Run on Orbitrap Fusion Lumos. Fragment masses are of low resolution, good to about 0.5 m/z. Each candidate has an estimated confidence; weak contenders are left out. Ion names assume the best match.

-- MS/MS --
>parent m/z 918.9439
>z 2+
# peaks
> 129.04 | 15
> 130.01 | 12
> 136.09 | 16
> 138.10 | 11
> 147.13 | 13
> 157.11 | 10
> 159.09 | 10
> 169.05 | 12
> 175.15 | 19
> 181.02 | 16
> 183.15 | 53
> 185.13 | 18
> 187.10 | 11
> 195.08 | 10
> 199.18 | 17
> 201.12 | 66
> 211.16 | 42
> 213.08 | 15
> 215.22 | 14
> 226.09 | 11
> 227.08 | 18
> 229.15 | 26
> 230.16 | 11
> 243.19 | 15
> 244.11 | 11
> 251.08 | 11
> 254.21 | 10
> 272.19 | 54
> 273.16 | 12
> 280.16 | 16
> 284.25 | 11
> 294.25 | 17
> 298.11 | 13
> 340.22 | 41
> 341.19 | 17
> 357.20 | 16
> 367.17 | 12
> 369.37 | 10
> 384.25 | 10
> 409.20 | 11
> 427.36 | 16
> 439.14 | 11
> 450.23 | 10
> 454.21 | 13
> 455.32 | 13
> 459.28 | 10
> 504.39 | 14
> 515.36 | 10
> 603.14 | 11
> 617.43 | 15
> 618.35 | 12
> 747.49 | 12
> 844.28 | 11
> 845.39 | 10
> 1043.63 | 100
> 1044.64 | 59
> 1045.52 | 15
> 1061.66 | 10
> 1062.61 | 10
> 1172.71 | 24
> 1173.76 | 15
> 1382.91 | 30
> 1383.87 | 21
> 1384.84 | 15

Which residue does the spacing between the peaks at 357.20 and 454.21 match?
The match is proline (P): gap 97.01, residue mass 97.05.

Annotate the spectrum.
175.15 y1 +R, 272.19 y2 +P, 439.14 y3 +S(ph), 844.28 y6 +ELY, 229.15 b2 +DL, 357.20 b3 +Q, 454.21 b4 +P, 157.11 y1-H2O, 254.21 y2-H2O, 617.43 y5-H3PO4, 1043.63 y9-H3PO4, 1172.71 y10-H3PO4, 1382.91 y12-H3PO4, 211.16 b2-H2O, 340.22 b3-NH3, 201.12 a2, 136.09 Y immonium, 1173.76 y10-H3PO4 iso1, 1383.87 y12-H3PO4 iso1

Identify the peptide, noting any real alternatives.
1. DLQPLEPTVELYS(ph)PR	99%

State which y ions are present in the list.
y1, y2, y3 and y6.

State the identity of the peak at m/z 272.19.
The m/z 272.19 peak is y2, meaning the last 2 residues (PR), charge 1+.

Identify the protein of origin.
Tau-tubulin kinase 2 (Ttbk2, Q3UVR3), residues 694 to 708.